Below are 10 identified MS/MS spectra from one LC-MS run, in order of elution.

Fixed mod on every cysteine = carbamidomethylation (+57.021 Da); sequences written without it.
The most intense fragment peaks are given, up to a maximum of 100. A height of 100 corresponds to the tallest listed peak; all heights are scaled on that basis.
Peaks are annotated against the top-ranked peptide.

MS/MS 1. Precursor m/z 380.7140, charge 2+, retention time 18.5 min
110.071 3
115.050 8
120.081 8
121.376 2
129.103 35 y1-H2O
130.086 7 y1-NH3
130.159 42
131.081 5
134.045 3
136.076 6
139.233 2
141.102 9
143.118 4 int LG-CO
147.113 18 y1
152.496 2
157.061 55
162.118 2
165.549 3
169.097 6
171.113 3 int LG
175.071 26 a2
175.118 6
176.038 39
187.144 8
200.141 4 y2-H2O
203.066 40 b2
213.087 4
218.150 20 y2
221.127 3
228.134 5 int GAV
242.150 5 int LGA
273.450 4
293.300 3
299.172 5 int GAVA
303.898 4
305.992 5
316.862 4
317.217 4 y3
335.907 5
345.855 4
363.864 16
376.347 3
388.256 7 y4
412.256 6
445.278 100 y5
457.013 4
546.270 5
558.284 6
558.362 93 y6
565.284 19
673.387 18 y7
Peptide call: SDLGAVAK
Chance of being right: 0.99
PTMs: none; Elemental formula: C32H57N9O12; Theoretical neutral mass: 759.4127 Da; Explained intensity: 56%; Bond coverage: 7 of 7

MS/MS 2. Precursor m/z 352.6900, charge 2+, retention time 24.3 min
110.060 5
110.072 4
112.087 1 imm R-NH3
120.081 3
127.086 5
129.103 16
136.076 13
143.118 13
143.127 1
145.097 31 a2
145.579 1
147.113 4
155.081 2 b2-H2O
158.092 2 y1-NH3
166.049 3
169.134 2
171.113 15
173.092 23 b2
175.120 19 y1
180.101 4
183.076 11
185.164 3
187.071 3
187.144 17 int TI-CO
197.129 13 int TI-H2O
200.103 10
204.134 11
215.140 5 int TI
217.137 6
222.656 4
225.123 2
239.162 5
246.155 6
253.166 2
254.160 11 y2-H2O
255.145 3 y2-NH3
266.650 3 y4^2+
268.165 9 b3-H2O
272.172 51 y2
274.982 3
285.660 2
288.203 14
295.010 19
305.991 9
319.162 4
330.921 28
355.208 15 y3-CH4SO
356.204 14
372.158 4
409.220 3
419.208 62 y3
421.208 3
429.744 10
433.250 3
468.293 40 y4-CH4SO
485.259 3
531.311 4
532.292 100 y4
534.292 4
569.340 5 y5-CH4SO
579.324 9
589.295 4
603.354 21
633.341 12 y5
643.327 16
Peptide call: ATIM[Oxidation]PR
Chance of being right: 0.90
PTMs: oxidation on M4; Elemental formula: C29H53N9O9S; Theoretical neutral mass: 703.3687 Da; Explained intensity: 56%; Bond coverage: 5 of 5

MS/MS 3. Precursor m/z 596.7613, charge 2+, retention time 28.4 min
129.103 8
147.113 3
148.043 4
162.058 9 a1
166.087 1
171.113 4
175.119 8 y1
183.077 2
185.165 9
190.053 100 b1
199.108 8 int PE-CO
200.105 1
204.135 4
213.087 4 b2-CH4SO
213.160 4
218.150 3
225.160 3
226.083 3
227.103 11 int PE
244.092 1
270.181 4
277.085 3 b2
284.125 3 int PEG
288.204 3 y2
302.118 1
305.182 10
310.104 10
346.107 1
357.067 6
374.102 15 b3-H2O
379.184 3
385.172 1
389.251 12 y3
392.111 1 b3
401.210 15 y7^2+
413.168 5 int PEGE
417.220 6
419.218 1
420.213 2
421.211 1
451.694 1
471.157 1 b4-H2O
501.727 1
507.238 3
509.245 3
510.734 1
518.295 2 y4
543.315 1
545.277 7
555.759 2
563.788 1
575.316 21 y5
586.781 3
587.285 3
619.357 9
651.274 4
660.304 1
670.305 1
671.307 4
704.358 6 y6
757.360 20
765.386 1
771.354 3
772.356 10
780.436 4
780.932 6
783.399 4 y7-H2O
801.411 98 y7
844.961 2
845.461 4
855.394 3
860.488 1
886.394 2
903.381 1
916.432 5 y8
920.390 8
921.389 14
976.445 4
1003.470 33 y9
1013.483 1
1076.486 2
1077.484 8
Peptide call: [Acetyl]-M[Oxidation]SDPEGETLR
Chance of being right: 0.99
PTMs: acetylation on the N-terminus and oxidation on M1; Elemental formula: C47H77N13O21S; Theoretical neutral mass: 1191.5078 Da; Explained intensity: 60%; Bond coverage: 9 of 9

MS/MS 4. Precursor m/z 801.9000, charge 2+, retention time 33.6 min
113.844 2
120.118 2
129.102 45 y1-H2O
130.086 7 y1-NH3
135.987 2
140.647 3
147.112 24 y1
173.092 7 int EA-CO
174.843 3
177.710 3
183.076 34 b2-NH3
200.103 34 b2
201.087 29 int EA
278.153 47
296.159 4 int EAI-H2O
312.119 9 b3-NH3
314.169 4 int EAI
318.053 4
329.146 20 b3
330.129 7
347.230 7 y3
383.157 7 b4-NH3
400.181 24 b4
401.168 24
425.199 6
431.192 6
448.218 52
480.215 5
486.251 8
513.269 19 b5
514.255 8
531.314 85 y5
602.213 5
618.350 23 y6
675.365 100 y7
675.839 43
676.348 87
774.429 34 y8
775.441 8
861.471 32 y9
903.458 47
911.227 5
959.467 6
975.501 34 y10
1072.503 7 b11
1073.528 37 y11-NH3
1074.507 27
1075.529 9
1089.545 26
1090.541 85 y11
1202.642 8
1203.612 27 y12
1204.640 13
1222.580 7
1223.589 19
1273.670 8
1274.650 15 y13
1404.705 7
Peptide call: AQEAIN[Deamidated]NSVGSPSSIK
Chance of being right: 0.85
Also possible: AQEAINN[Deamidated]SVGSPSSIK 0.10
Too few site-determining ions to place the modification firmly.
PTMs: deamidation on N6; Elemental formula: C66H111N19O27; Theoretical neutral mass: 1601.7897 Da; Explained intensity: 60%; Bond coverage: 12 of 15

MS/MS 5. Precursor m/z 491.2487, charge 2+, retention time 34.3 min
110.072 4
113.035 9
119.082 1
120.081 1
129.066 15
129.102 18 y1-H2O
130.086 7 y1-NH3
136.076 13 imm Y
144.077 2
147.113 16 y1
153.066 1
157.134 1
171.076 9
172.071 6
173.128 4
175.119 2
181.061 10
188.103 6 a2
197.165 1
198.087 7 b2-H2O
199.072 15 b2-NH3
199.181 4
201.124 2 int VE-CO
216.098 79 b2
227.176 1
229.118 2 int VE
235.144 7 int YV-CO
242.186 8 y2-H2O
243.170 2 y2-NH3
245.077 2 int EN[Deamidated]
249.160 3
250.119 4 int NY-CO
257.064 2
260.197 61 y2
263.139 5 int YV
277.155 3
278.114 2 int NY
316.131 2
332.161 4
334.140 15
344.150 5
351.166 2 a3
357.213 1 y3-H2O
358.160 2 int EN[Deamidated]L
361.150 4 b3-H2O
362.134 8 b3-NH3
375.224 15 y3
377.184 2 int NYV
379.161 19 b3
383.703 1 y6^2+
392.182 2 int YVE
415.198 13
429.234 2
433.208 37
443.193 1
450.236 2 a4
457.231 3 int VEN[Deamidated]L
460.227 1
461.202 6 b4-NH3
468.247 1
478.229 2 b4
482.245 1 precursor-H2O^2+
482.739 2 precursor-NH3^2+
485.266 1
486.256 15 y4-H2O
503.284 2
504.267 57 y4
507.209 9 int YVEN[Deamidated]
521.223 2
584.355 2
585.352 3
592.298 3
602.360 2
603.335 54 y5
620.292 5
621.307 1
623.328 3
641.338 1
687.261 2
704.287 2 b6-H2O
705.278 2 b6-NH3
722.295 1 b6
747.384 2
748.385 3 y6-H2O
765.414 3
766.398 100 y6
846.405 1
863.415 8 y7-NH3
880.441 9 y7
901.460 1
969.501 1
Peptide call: TNYVEN[Deamidated]LK
Chance of being right: 0.99
PTMs: deamidation on N6; Elemental formula: C43H68N10O16; Theoretical neutral mass: 980.4815 Da; Explained intensity: 75%; Bond coverage: 7 of 7

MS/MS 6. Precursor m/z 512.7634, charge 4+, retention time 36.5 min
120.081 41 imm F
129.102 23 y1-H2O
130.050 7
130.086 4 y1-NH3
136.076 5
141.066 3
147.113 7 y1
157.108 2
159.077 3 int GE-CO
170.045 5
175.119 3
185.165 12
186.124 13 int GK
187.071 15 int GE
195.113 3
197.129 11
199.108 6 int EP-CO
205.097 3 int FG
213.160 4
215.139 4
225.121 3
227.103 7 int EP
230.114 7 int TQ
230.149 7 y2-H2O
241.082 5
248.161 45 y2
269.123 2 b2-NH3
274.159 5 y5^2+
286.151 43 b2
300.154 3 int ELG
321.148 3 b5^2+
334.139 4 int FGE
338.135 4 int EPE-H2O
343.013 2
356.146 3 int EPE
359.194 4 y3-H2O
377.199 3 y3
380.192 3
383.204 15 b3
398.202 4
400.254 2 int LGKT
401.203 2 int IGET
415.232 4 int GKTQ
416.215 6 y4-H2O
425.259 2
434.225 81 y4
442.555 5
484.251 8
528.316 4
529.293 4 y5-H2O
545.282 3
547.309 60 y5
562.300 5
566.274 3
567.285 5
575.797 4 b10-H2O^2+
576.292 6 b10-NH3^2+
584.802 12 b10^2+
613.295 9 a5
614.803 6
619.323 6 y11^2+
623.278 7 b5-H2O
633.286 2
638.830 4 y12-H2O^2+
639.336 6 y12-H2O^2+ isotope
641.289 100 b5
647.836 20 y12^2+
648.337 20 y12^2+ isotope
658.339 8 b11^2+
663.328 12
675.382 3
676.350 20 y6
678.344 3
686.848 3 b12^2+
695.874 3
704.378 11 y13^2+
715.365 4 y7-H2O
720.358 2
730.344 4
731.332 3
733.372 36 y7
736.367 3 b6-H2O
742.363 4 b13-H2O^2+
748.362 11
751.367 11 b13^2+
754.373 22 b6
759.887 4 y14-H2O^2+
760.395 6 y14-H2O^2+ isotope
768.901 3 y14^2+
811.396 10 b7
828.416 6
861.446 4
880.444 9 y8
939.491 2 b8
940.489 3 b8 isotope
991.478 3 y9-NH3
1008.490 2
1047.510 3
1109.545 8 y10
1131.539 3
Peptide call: REPEELGKTQFGEIGETK
Chance of being right: 0.99
PTMs: none; Elemental formula: C88H142N24O32; Theoretical neutral mass: 2047.0222 Da; Explained intensity: 82%; Bond coverage: 15 of 17

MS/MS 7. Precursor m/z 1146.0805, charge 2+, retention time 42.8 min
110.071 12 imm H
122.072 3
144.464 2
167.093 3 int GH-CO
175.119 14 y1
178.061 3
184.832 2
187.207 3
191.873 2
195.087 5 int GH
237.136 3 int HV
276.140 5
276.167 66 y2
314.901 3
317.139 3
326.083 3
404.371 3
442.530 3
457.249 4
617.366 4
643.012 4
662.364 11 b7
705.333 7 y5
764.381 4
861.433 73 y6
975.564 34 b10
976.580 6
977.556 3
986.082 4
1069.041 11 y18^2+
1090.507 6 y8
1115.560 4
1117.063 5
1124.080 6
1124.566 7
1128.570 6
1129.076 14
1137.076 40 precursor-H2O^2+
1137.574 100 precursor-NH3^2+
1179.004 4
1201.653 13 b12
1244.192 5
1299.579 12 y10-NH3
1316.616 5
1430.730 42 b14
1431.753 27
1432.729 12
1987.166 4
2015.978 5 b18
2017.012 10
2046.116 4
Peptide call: GPTLGHVSLLPENDRWNETR
Chance of being right: 0.90
PTMs: none; Elemental formula: C99H155N31O32; Theoretical neutral mass: 2290.1454 Da; Explained intensity: 72%; Bond coverage: 8 of 19

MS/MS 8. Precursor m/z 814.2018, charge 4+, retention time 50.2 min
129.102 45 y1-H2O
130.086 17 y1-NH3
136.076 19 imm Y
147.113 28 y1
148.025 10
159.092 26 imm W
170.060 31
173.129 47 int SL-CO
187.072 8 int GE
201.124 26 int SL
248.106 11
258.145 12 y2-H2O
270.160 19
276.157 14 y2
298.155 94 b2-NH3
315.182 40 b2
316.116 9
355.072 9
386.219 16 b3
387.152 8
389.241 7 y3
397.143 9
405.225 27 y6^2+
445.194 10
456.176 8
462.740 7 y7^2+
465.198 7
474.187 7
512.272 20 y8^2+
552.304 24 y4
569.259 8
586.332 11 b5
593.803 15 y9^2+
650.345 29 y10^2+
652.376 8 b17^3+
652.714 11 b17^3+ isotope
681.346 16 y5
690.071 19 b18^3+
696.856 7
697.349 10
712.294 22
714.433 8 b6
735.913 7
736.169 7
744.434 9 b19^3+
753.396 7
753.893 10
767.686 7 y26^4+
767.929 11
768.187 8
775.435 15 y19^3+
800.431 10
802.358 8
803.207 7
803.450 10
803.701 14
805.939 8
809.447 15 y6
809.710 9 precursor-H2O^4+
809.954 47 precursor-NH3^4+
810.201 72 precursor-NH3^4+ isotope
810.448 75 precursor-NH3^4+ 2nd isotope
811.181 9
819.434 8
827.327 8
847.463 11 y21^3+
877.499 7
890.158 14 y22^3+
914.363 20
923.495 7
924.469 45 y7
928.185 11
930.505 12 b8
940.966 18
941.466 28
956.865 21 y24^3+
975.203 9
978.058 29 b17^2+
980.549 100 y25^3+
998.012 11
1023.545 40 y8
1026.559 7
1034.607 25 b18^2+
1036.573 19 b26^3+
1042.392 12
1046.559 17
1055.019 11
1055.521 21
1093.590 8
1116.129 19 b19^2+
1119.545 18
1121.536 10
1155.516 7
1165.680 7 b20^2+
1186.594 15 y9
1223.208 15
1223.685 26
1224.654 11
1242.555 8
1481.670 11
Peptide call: WKASLKSEKTVRQLLGELYVDKEYLEK
Chance of being right: 0.99
PTMs: none; Elemental formula: C149H241N37O44; Theoretical neutral mass: 3252.7758 Da; Explained intensity: 66%; Bond coverage: 16 of 26

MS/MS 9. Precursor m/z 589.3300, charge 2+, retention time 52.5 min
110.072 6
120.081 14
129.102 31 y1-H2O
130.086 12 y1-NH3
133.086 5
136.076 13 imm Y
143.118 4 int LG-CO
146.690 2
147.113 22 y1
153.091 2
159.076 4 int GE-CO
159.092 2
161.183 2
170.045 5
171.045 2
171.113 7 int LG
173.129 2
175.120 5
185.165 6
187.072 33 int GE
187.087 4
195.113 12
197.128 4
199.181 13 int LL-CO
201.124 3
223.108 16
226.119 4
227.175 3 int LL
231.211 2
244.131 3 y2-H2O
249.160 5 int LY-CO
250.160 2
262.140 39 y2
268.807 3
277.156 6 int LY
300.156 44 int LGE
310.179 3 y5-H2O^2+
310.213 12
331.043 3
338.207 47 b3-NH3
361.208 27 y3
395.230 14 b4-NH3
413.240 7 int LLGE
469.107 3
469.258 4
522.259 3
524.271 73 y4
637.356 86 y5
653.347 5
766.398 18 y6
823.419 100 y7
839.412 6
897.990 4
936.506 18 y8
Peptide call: QLLGELYVDK
Chance of being right: 0.99
PTMs: none; Elemental formula: C54H88N12O17; Theoretical neutral mass: 1176.6390 Da; Explained intensity: 81%; Bond coverage: 8 of 9

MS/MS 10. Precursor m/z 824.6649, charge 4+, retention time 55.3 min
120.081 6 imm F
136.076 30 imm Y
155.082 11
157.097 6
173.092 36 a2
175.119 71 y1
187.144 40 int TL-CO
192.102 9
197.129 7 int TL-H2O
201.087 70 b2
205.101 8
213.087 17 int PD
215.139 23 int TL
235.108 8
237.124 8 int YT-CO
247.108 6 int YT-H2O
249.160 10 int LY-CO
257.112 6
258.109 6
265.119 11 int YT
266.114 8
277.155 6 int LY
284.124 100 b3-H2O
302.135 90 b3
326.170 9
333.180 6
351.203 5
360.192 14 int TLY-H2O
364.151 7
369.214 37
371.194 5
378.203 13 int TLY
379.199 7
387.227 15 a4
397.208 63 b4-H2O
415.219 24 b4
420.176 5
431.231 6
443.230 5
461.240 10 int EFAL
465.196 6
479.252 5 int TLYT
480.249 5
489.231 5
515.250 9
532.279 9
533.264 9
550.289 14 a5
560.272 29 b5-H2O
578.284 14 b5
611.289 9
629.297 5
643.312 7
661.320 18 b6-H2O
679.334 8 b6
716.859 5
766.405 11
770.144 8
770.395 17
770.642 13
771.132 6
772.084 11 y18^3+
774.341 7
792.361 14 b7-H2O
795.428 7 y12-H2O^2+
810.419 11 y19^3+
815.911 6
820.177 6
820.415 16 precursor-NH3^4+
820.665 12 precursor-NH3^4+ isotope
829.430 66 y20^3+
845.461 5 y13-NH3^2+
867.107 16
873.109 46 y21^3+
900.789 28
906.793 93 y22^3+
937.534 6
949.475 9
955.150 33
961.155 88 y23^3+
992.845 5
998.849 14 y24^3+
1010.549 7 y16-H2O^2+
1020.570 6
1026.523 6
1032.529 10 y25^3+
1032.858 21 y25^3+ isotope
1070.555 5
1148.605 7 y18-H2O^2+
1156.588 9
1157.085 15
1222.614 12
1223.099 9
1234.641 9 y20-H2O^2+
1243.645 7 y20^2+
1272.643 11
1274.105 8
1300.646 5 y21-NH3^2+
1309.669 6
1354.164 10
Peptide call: AETLYTMGDFEFALVFYHRGYKLRPDR
Chance of being right: 0.90
PTMs: none; Elemental formula: C153H223N39O41S; Theoretical neutral mass: 3294.6284 Da; Explained intensity: 71%; Bond coverage: 9 of 26

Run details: Organism of origin: Homo sapiens. Protease used: trypsin. How were the ions fragmented? By HCD.